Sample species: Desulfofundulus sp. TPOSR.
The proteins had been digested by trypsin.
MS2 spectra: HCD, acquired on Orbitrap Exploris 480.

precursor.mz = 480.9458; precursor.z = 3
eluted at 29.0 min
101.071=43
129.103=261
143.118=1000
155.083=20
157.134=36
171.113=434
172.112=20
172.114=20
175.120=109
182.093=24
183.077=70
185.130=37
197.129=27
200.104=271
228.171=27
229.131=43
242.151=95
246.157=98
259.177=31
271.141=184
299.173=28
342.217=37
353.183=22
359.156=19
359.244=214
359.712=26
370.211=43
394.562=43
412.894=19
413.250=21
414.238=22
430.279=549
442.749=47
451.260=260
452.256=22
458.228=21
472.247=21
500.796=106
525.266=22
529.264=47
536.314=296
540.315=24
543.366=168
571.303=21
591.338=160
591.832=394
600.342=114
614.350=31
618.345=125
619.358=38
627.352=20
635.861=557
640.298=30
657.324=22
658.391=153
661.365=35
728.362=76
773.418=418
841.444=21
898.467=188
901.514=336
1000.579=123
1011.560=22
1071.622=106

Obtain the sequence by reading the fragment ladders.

The neutral mass is 1439.816 Da for the 3+ precursor at m/z 480.9458.

y ladder, read from the C-terminal end, beginning with water plus a proton (19.018):
y1 175.120: +156.102 = R
y2 246.157: +71.037 = A
y3 359.244: +113.087 = L/I
y4 430.279: +71.035 = A
y5 543.366: +113.087 = L/I
y6 658.391: +115.025 = D
y7 773.418: +115.027 = D
y8 901.514: +128.096 = K
y9 1000.579: +99.065 = V
y10 1071.622: +71.043 = A
Between the last y ion and the whole peptide (MH+): 369.20 = a gap of unknown composition

b ions in order from the N-terminus, measured from a proton (1.007):
b2 171.113: +170.106 = maybe A + V, or G + L/I; order not shown
b3 242.151: +71.038 = A
b4 370.211: +128.060 = Q
b6 540.315: +170.104 = maybe A + V, or G + L/I; order not shown
b ion 898.467: +358.152 = a gap of unknown composition
b ion 1011.560: +113.093 = L/I

These steps get as far as [170.106 Da]AQAVKDDLALAR, leaving the gaps open. Leu and Ile weigh the same, so both are written L.

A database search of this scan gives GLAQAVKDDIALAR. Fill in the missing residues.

170.106 = GL (calculated 170.106)
Peptide mass: 1439.810 Da (calculated).

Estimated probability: 99%
Annotation: {"143.118": "a2", "635.861": "y12++", "430.279": "y4", "171.113": "b2", "773.418": "y7", "591.832": "y11-NH3++", "901.514": "y8", "536.314": "y10++", "200.104": "internal AQ", "451.260": "y8++", "359.244": "y3", "898.467": "b9", "271.141": "internal AQA", "543.366": "y5", "591.338": "y11-H2O++", "658.391": "y6", "1000.579": "y9", "600.342": "y11++", "175.120": "y1", "500.796": "y9++", "1071.622": "y10", "246.157": "y2", "242.151": "b3", "442.749": "y8-NH3++", "101.071": "immonium Q", "229.131": "y2-NH3", "370.211": "b4", "342.217": "y3-NH3", "185.130": "internal LA", "157.134": "internal LA-CO", "299.173": "internal QAV", "228.171": "internal VK", "540.315": "b6", "1011.560": "b10", "353.183": "b4-NH3", "414.238": "internal AVKD", "458.228": "internal VKDD", "413.250": "y4-NH3", "172.114": "b2 M+1", "627.352": "y12-NH3++", "359.156": "internal KDD"}